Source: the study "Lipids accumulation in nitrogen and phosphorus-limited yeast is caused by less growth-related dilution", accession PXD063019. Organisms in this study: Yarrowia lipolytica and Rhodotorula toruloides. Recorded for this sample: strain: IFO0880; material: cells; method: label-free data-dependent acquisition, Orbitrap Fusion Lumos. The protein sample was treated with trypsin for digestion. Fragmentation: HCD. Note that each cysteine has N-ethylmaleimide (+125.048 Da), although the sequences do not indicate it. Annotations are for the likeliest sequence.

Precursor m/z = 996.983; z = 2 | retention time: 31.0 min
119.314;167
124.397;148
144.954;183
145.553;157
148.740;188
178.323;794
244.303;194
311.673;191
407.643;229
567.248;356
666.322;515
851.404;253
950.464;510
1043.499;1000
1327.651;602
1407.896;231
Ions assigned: 1043.499 is y11, 1327.651 is y15, 567.248 is b6, 666.322 is b7, 851.404 is b10, 950.464 is b11
Ranking: {"ATHADAVGGAVPAGETDAASPK": "uncertain"}